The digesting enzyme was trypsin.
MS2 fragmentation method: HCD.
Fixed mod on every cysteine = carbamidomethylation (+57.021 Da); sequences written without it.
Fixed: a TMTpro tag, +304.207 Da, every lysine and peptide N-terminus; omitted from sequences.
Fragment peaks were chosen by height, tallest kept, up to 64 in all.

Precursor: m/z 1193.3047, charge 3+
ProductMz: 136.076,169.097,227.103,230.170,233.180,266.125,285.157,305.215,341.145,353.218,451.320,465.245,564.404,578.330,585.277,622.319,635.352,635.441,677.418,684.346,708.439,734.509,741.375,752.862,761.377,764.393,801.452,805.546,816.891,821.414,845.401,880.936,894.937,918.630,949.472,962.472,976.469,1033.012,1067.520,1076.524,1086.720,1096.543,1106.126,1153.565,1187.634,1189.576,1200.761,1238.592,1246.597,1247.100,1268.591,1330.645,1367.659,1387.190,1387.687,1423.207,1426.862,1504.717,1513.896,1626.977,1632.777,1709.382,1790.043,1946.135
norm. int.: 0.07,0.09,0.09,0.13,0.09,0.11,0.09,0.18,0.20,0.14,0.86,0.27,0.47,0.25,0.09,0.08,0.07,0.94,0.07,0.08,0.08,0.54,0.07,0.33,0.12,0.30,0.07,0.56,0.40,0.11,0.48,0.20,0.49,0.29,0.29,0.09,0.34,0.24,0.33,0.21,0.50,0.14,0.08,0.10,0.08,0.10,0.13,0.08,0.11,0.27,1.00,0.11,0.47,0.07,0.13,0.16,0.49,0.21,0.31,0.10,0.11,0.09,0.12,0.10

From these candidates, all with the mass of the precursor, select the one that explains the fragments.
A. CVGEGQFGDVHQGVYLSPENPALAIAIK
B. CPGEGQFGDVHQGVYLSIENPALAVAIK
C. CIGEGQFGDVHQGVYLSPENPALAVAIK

Which one? C, CIGEGQFGDVHQGVYLSPENPALAVAIK. b and y ions with a match: 4 for A, 13 for B and 37 for C.

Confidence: confident, 99%
Ions assigned: 1268.591 b9+, 635.441 y3+, 451.320 y1+, 805.546 y5+, 734.509 y4+, 1086.720 y8+, 1426.862 y11+, 894.937 b14++, 845.401 b13++, 1367.659 b10+, 564.404 y2+, 816.891 b12++, 976.469 b15++, 752.862 b11++, 1067.520 b17-H2O++, 1513.896 y12+, 764.393 b4+, 949.472 b6+, 918.630 y6+, 465.245 b1+, 1247.100 b20++ isotope, 578.330 b2+, 1033.012 b16++, 1076.524 b17++, 1504.717 b11+, 341.145 int. PEN, 305.215 tag ion, 1096.543 b7+, 353.218 int. PALA, 1387.687 b23++ isotope, 1200.761 y9+, 1790.043 y14+, 1246.597 b20++, 266.125 int. HQ, 821.414 b5+, 1330.645 b22++, 1632.777 b12+, 1946.135 y16+, 1626.977 y13+, 1153.565 b8+, 1189.576 b19++, 227.103 int. PE, 169.097 int. PA, 285.157 int. QGV, 1106.126 y18++, 1187.634 p-NH3+++, 622.319 int. PENPAL, 635.352 b3+, 1387.190 b23++, 136.076 immonium Y